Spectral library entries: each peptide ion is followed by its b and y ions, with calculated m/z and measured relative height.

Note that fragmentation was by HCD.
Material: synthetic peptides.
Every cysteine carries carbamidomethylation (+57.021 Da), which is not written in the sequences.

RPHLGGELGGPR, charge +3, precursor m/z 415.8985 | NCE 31
(175.12 6) (y1)
(196.11 11) (b3++)
(250.15 2) (y5++)
(252.66 6) (b4++)
(254.16 40) (b2)
(272.17 6) (y2)
(281.17 11) (b5++)
(309.68 15) (b6++)
(329.19 12) (y3)
(374.20 30) (b7++)
(386.21 100) (y4)
(391.22 69) (b3)
(430.74 2) (b8++)
(496.77 3) (y10++)
(499.30 42) (y5)
(504.30 5) (b4)
(561.33 4) (b5)
(618.35 14) (b6)
(628.34 7) (y6)
(685.36 19) (y7)
(742.38 66) (y8)
(747.39 31) (b7)
(855.47 12) (y9)

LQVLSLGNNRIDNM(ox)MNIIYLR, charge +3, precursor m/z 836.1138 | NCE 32
(175.12 15) (y1)
(242.15 100) (b2)
(288.20 3) (y2)
(341.22 36) (b3)
(451.27 7) (y3)
(454.30 2) (b4)
(564.35 5) (y4)
(677.43 2) (y5)
(791.48 4) (y6)
(841.43 2) (y13++)
(858.43 2) (b15++)
(898.45 4) (y14++)
(922.52 4) (y7)
(926.96 22) (y15++)
(983.50 16) (y16++)
(1027.02 34) (y17++)
(1069.55 3) (y8)
(1083.56 38) (y18++)
(1133.10 32) (y19++)
(1183.60 7) (y9)
(1298.62 2) (y10)

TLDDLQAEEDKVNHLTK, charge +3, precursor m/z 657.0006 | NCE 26
(215.14 15) (b2)
(248.16 2) (y2)
(330.17 3) (b3)
(445.19 2) (b4)
(612.35 1) (y5)
(642.33 5) (y11++)
(706.36 6) (y12++)
(762.90 6) (y13++)
(804.88 2) (b14++)
(820.42 12) (y14++)
(877.93 100) (y15++)
(934.47 5) (y16++)
(1283.66 1) (y11)

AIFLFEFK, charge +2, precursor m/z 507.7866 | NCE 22
(185.13 39) (b2)
(294.18 4) (y2)
(332.20 12) (b3)
(415.73 21) (y6++)
(423.22 2) (y3)
(445.28 3) (b4)
(472.27 3) (y7++)
(570.29 20) (y4)
(683.38 18) (y5)
(830.44 100) (y6)

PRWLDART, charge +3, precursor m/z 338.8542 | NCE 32
(120.07 2) (y1)
(220.62 9) (b3++)
(254.16 100) (b2)
(276.17 5) (y2)
(334.68 1) (b5++)
(347.20 71) (y3)
(440.24 23) (b3)
(459.25 9) (y7++)
(462.23 63) (y4)
(553.32 2) (b4)
(575.31 7) (y5)
(668.35 2) (b5)
(761.39 2) (y6)

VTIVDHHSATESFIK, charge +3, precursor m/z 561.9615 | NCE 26
(147.11 4) (y1)
(201.12 20) (b2)
(260.20 2) (y2)
(314.21 1) (b3)
(445.23 1) (b8++)
(494.30 2) (y4)
(510.26 4) (y9++)
(578.79 18) (y10++)
(636.30 15) (y11++)
(639.31 1) (b12++)
(685.84 47) (y12++)
(724.39 4) (y6)
(742.38 100) (y13++)
(792.90 62) (y14++)
(795.42 3) (y7)
(882.46 7) (y8)
(1019.52 5) (y9)